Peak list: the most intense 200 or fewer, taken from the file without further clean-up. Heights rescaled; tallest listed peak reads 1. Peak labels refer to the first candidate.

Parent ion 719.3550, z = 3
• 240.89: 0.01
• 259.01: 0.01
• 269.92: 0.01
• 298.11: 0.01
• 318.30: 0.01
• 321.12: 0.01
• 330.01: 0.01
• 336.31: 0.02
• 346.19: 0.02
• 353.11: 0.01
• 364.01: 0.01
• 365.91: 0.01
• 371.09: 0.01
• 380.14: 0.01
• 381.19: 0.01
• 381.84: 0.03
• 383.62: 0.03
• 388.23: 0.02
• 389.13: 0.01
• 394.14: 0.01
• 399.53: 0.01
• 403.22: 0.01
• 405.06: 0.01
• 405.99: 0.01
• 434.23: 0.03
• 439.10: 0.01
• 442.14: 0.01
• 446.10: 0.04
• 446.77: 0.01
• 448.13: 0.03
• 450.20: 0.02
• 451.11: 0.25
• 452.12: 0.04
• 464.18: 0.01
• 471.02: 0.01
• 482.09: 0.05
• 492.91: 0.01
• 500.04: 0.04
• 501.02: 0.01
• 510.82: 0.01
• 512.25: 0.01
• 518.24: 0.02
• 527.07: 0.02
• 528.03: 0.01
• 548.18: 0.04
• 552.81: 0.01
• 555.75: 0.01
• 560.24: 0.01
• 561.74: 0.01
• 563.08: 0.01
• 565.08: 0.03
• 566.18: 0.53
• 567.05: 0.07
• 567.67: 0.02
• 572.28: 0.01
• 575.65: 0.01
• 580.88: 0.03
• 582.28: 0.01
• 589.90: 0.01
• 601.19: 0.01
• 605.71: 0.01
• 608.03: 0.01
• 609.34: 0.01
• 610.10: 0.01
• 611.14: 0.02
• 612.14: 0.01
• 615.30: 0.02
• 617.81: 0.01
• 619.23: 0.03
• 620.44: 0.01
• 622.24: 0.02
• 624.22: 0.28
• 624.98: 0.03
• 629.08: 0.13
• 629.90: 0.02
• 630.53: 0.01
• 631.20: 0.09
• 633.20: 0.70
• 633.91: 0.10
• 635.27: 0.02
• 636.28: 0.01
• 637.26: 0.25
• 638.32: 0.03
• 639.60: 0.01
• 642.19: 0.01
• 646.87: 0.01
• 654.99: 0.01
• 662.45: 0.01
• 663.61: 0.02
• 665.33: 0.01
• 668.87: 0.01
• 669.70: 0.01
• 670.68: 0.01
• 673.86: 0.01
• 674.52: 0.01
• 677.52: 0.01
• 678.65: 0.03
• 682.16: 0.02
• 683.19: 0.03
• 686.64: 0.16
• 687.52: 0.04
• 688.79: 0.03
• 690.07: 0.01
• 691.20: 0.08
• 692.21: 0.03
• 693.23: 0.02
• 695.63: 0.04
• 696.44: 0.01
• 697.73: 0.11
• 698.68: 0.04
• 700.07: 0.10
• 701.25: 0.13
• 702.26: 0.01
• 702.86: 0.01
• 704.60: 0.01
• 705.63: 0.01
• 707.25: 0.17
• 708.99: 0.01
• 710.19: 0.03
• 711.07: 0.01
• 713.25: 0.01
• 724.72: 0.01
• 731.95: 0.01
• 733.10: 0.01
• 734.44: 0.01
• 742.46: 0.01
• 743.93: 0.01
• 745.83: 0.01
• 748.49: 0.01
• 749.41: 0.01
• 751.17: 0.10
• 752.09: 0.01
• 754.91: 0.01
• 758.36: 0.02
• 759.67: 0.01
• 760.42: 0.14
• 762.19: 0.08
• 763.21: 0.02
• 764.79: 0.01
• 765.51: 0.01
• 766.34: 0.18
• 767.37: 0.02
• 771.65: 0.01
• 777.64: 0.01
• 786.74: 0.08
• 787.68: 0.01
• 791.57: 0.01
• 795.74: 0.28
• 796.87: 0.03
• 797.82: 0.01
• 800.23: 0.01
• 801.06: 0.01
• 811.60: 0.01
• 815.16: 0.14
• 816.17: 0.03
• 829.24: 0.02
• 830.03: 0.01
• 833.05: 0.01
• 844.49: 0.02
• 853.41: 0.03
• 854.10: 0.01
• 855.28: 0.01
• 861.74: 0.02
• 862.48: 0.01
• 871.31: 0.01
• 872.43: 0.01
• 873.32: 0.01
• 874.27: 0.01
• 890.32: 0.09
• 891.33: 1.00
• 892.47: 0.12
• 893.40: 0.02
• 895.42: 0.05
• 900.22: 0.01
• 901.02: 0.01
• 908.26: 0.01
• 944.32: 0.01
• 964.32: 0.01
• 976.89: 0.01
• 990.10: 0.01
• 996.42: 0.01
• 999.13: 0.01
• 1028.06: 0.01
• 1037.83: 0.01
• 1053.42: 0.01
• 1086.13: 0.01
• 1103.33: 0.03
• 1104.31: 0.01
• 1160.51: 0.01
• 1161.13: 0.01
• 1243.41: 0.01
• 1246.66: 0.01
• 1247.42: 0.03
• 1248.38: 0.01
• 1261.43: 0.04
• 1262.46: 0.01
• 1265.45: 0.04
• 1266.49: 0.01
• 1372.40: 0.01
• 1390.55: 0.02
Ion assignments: y4^2 = 383.62 | y5^2 = 448.13 | y1 = 451.11 | y1 13C = 452.12 | y2-18 = 548.18 | y2 = 566.18 | y2 13C = 567.05 | b8^2 = 580.88 | y3-18 = 619.23 | b9-18^2 = 622.24 | y9-18^2 = 624.22 | b9^2 = 631.20 | y9^2 = 633.20 | y3 = 637.26 | y3 13C = 638.32 | b10-18^2 = 686.64 | b3 = 691.20 | b3 13C = 692.21 | y10^2 = 697.73 | b11-18^2 = 751.17 | b11^2 = 760.42 | b4 = 762.19 | b4 13C = 763.21 | y4 = 766.34 | y4 13C = 767.37 | b12-18^2 = 786.74 | b12^2 = 795.74 | y13^2 = 861.74 | b5 = 891.33 | b5 13C = 892.47 | y5 = 895.42 | b7 = 1103.33 | b7 13C = 1104.31 | y9-18 = 1247.42 | y9-18 13C = 1248.38 | b9 = 1261.43 | b9 13C = 1262.46 | y9 = 1265.45 | y9 13C = 1266.49
Likeliest peptide: [TMTpro]-EEQAEPDGTEEADK[TMTpro]
Reliability: secure
Theoretical neutral mass: 2155.0414 Da | Mass error: +0.8 ppm | Cleavages seen: 11 of 13 | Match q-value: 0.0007 | Protein: Myosin-7 (MYH7, P12883) | Species: Homo sapiens | Stretches of unproven order: E2-Q3, P6-D7

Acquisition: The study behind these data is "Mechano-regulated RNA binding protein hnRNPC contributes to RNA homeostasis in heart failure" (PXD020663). Sample origin: Homo sapiens. For digestion, trypsin was used. The instrument in this experiment was Orbitrap Fusion Lumos; ions were fragmented by CID. MS2 resolution: low (0.5 m/z tolerance).